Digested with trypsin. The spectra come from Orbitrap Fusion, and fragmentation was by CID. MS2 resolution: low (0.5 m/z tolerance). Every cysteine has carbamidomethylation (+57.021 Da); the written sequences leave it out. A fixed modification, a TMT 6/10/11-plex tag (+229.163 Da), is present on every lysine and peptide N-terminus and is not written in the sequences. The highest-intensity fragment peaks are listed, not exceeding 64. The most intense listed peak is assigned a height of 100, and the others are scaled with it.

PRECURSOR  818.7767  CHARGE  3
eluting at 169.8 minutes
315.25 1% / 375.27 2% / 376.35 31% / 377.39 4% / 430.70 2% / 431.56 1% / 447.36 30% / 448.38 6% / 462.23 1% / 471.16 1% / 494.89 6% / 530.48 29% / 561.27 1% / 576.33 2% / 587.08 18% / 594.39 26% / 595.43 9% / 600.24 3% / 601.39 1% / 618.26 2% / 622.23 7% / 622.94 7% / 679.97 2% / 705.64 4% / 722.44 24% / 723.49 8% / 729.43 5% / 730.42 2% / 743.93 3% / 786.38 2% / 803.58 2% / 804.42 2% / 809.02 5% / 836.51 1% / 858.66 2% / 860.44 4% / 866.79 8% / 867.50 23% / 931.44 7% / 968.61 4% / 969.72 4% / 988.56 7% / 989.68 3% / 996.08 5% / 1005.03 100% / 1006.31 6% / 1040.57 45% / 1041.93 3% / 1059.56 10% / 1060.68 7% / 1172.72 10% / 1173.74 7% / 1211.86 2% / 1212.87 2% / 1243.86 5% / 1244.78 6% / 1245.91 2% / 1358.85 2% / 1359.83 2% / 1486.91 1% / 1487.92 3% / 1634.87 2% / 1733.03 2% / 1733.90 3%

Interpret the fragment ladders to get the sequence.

Given a precursor m/z of 818.7767 and a charge of 3+, the neutral mass equals 2453.308 Da.

y ladder, read from the C-terminal end, beginning with water plus a proton (19.018):
y1 376.35: +357.33 = K(+229.16)
y2 447.36: +71.01 = A
y3 594.39: +147.03 = F
y4 722.44: +128.05 = Q
y6 968.61: +246.17 = a mass that would fit D + M, or F + V, or M(+15.99) + V
y8 1211.86: +243.25 = a mass that would fit D + Q, or E + N, or G + W, or R + S
From the end of the y ladder to the whole peptide (MH+): 1242.46 = a gap, not read here

Series: b; read from: N-terminus; start: a proton (1.007):
b(n) 729.43: +728.42 = a gap, not read here
b(n) 860.44: +131.01 = M
b(n) 988.56: +128.12 = Q
b(n) 1059.56: +71.00 = A
b(n) 1172.72: +113.16 = L/I
b(n) 1243.86: +71.14 = A
b(n) 1358.85: +114.99 = D

Given the precursor mass, the b ion at 1358.85 and the y ion at 968.61 break bonds that are 127.86 apart: Q

What the steps support is [728.42]MQALADQ[246.17]QFAK; they leave the rest open. Any L could be I.

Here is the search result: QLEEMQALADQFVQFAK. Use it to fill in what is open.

728.42 = (tmt)-QLEE (calculated 728.391)
246.17 = FV (calculated 246.137)
Total: 2453.303 Da calculated, 2453.308 Da from the precursor.

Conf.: 0.99
Identified fragments: 376.35 y1; 377.39 y1 isotope; 447.36 y2; 448.38 y2 isotope; 494.89 b6²⁺; 530.48 b7²⁺; 587.08 b8²⁺; 594.39 y3; 595.43 y3 isotope; 622.23 b9²⁺; 722.44 y4; 723.49 y4 isotope; 729.43 b4; 730.42 b4 isotope; 743.93 b11²⁺; 860.44 b5; 866.79 b13²⁺; 968.61 y6; 988.56 b6; 989.68 b6 isotope; 1059.56 b7; 1060.68 b7 isotope; 1172.72 b8; 1173.74 b8 isotope; 1211.86 y8; 1212.87 y8 isotope; 1243.86 b9; 1358.85 b10; 1359.83 b10 isotope